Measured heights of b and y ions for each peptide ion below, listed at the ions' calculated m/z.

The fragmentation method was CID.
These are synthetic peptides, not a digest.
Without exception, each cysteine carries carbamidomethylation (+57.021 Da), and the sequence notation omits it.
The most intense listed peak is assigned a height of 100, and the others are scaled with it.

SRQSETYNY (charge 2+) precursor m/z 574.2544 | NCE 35
182.081 | 13% <y1>; 244.140 | 4% <b2>; 296.124 | 29% <y2>; 372.199 | 3% <b3>; 426.696 | 5% <b7²⁺>; 459.187 | 18% <y3>; 459.231 | 18% <b4>; 483.717 | 100% <b8²⁺>; 560.235 | 29% <y4>; 588.274 | 41% <b5>
689.278 | 25% <y5>; 689.321 | 25% <b6>; 776.310 | 1% <y6>; 852.385 | 66% <b7>; 904.368 | 6% <y7>; 966.428 | 35% <b8>

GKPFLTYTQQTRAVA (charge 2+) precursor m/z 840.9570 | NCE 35
260.160 | 1% <y3>; 283.176 | 1% <b3>; 387.217 | 1% <y7²⁺>; 404.224 | 1% <b7²⁺>; 416.262 | 3% <y4>; 430.245 | 1% <b4>; 517.309 | 4% <y5>; 519.272 | 1% <y9²⁺>; 543.329 | 4% <b5>; 626.338 | 4% <y11²⁺>
644.377 | 5% <b6>; 645.368 | 8% <y6>; 711.380 | 17% <b12²⁺>; 746.899 | 16% <b13²⁺>; 748.399 | 24% <y13²⁺>; 773.426 | 9% <y7>; 796.433 | 100% <b14²⁺>; 807.440 | 7% <b7>; 812.446 | 5% <y14²⁺>; 874.474 | 12% <y8>
908.488 | 5% <b8>; 1036.546 | 4% <b9>; 1037.537 | 13% <y9>; 1138.585 | 16% <y10>; 1164.605 | 3% <b10>; 1251.669 | 7% <y11>; 1265.652 | 4% <b11>; 1398.738 | 2% <y12>; 1421.754 | 1% <b12>; 1495.790 | 9% <y13>

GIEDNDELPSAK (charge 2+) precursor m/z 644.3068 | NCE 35
218.150 | 1% <y2>; 300.155 | 2% <b3>; 305.182 | 4% <y3>; 380.198 | 1% <y7²⁺>; 402.235 | 100% <y4>; 415.182 | 3% <b4>; 437.219 | 1% <y8²⁺>; 494.733 | 1% <y9²⁺>; 515.319 | 15% <y5>; 529.225 | 3% <b5>
559.254 | 31% <y10²⁺>; 759.388 | 7% <y7>; 773.295 | 5% <b7>; 873.431 | 6% <y8>; 886.379 | 43% <b8>; 983.432 | 2% <b9>; 988.458 | 17% <y9>; 1070.464 | 1% <b10>; 1117.501 | 11% <y10>; 1141.501 | 5% <b11>

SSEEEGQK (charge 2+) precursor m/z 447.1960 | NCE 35
147.113 | 20% <y1>; 175.071 | 33% <b2>; 275.171 | 1% <y2>; 304.114 | 7% <b3>; 332.193 | 24% <y3>; 360.164 | 21% <y6²⁺>; 403.680 | 19% <y7²⁺>; 433.157 | 19% <b4>; 461.235 | 19% <y4>; 562.199 | 8% <b5>
590.278 | 62% <y5>; 619.221 | 3% <b6>; 719.321 | 100% <y6>; 747.279 | 13% <b7>; 806.353 | 3% <y7>

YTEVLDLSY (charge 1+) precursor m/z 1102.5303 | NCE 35
382.197 | 1% <y3>; 394.161 | 3% <b3>; 493.229 | 9% <b4>; 497.224 | 1% <y4>; 606.313 | 18% <b5>; 610.308 | 9% <y5>; 709.377 | 7% <y6>; 721.340 | 51% <b6>; 834.424 | 100% <b7>; 838.419 | 6% <y7>
921.456 | 77% <b8>; 939.467 | 1% <y8>

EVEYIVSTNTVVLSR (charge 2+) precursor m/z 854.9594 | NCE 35
262.151 | 4% <y2>; 358.161 | 5% <b3>; 375.235 | 20% <y3>; 445.259 | 1% <y8²⁺>; 474.303 | 39% <y4>; 521.224 | 13% <b4>; 538.309 | 2% <y10²⁺>; 573.372 | 10% <y5>; 594.851 | 3% <y11²⁺>; 634.308 | 41% <b5>
674.420 | 11% <y6>; 676.383 | 9% <y12²⁺>; 733.377 | 56% <b6>; 740.904 | 19% <y13²⁺>; 788.462 | 34% <y7>; 790.438 | 4% <y14²⁺>; 820.409 | 67% <b7>; 889.510 | 100% <y8>; 921.456 | 19% <b8>; 976.542 | 100% <y9>
1035.499 | 4% <b9>; 1075.611 | 84% <y10>; 1136.547 | 5% <b10>; 1188.695 | 22% <y11>; 1235.615 | 14% <b11>; 1334.684 | 15% <b12>; 1351.758 | 7% <y12>; 1447.768 | 6% <b13>; 1480.801 | 1% <y13>; 1534.800 | 3% <b14>
1579.869 | 1% <y14>

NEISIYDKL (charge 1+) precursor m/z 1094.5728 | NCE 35
357.177 | 53% <b3>; 375.224 | 6% <y3>; 444.209 | 30% <b4>; 538.287 | 80% <y4>; 557.293 | 32% <b5>; 651.371 | 35% <y5>; 720.356 | 67% <b6>; 738.403 | 90% <y6>; 835.383 | 57% <b7>; 851.487 | 100% <y7>
963.478 | 69% <b8>; 980.530 | 12% <y8>

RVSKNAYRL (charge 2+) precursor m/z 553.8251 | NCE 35
236.156 | 1% <b4²⁺>; 256.177 | 1% <b2>; 288.203 | 2% <y2>; 293.177 | 1% <b5²⁺>; 328.696 | 1% <b6²⁺>; 343.209 | 2% <b3>; 382.724 | 1% <y6²⁺>; 410.227 | 2% <b7²⁺>; 426.240 | 1% <y7²⁺>; 451.266 | 2% <y3>
471.304 | 9% <b4>; 475.775 | 4% <y8²⁺>; 488.278 | 100% <b8²⁺>; 522.303 | 5% <y4>; 585.347 | 2% <b5>; 636.346 | 5% <y5>; 656.384 | 4% <b6>; 764.441 | 4% <y6>; 819.447 | 8% <b7>; 851.473 | 10% <y7>
950.542 | 11% <y8>; 975.548 | 1% <b8>

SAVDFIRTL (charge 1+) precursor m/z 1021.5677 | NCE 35
373.172 | 1% <b4>; 389.251 | 3% <y3>; 502.335 | 6% <y4>; 520.240 | 5% <b5>; 633.324 | 4% <b6>; 649.403 | 100% <y5>; 764.430 | 5% <y6>; 789.425 | 23% <b7>; 863.499 | 1% <y7>; 890.473 | 9% <b8>
934.536 | 1% <y8>

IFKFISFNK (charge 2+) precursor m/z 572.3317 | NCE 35
248.132 | 1% <y4²⁺>; 261.156 | 13% <y2>; 261.160 | 13% <b2>; 304.674 | 1% <y5²⁺>; 325.207 | 1% <b5²⁺>; 378.208 | 1% <y6²⁺>; 389.255 | 9% <b3>; 408.224 | 6% <y3>; 442.255 | 70% <y7²⁺>; 442.257 | 70% <b7²⁺>
495.256 | 35% <y4>; 499.279 | 1% <b8²⁺>; 515.790 | 45% <y8²⁺>; 536.323 | 23% <b4>; 608.340 | 38% <y5>; 649.407 | 19% <b5>; 736.439 | 4% <b6>; 755.409 | 100% <y6>; 883.504 | 71% <y7>; 883.508 | 71% <b7>
997.551 | 6% <b8>; 1030.572 | 7% <y8>

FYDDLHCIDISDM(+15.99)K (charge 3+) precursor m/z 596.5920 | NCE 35
294.148 | 6% <y2>; 305.149 | 1% <y5²⁺>; 311.139 | 7% <b2>; 396.172 | 1% <b6²⁺>; 409.175 | 1% <y3>; 419.205 | 1% <y7²⁺>; 426.166 | 2% <b3>; 476.187 | 1% <b7²⁺>; 496.207 | 7% <y4>; 499.220 | 1% <y8²⁺>
532.729 | 2% <b8²⁺>; 541.193 | 4% <b4>; 567.750 | 2% <y9²⁺>; 590.242 | 1% <b9²⁺>; 609.291 | 4% <y5>; 624.292 | 13% <y10²⁺>; 646.784 | 2% <b10²⁺>; 654.277 | 1% <b5>; 681.805 | 6% <y11²⁺>; 690.300 | 1% <b11²⁺>
724.318 | 8% <y6>; 739.319 | 100% <y12²⁺>; 747.814 | 4% <b12²⁺>; 791.336 | 1% <b6>; 820.850 | 19% <y13²⁺>; 821.332 | 19% <b13²⁺>; 837.402 | 1% <y7>; 951.367 | 1% <b7>; 997.433 | 2% <y8>; 1064.451 | 1% <b8>
1134.492 | 1% <y9>; 1179.478 | 2% <b9>; 1379.594 | 1% <b11>; 1494.621 | 1% <b12>

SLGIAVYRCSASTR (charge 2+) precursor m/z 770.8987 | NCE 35
258.145 | 33% <b3>; 276.167 | 10% <y2>; 363.199 | 15% <y3>; 371.229 | 12% <b4>; 419.203 | 8% <y7²⁺>; 434.236 | 16% <y4>; 442.266 | 18% <b5>; 521.268 | 25% <y5>; 541.334 | 20% <b6>; 550.269 | 9% <y9²⁺>
554.284 | 20% <b10²⁺>; 633.319 | 22% <b12²⁺>; 642.330 | 49% <y11²⁺>; 670.841 | 51% <y12²⁺>; 681.298 | 90% <y6>; 683.843 | 27% <b13²⁺>; 704.398 | 23% <b7>; 727.383 | 100% <y13²⁺>; 837.400 | 5% <y7>; 860.499 | 27% <b8>
1000.463 | 4% <y8>; 1020.530 | 15% <b9>; 1099.531 | 6% <y9>; 1107.562 | 19% <b10>; 1170.568 | 9% <y10>; 1178.599 | 42% <b11>; 1265.631 | 27% <b12>; 1283.652 | 30% <y11>; 1366.678 | 49% <b13>